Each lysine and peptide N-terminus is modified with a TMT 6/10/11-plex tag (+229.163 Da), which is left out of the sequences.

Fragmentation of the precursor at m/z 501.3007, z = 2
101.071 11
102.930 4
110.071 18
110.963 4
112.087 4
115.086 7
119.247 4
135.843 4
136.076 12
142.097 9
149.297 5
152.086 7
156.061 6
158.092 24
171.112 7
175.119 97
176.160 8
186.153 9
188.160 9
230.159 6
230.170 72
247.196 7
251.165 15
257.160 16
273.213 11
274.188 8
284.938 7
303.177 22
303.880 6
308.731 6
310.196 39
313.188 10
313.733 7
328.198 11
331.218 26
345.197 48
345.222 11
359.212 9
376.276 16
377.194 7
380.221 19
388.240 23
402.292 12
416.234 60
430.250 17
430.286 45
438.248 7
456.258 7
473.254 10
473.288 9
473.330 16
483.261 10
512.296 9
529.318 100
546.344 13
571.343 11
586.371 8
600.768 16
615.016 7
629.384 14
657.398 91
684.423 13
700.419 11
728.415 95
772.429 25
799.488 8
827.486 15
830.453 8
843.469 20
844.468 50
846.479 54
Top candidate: DAIQAVR
Estimated probability: 99%
Modifications: only the fixed ones | Elemental formula: C40[13C]4H77N12[15N]O13 | Share of listed intensity explained: 53% | Cleavages seen: 6 of 6 | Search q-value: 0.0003 | Source protein: Signal recognition particle subunit SRP68 (SRP68, Q00004) | Precursor neutral mass: 1000.587 Da
Peak assignments:
175.12,y1
274.19,y2
345.22,y3
473.29,y4
586.37,y5
657.40,y6
345.20,b1
416.23,b2
529.32,b3
728.42,b5
827.49,b6
158.09,y1-NH3
257.16,y2-NH3
328.20,y3-NH3
456.26,y4-NH3
388.24,a2
700.42,a5
799.49,a6
171.11,internal-AV
313.19,internal-AIQ
101.07,Imm-Q
112.09,Imm-R-NH3
230.17,cleaved tag

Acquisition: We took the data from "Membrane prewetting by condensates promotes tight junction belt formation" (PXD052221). This one is from Canis lupus familiaris. Digestion enzyme: trypsin. Data were collected on Orbitrap Fusion Lumos.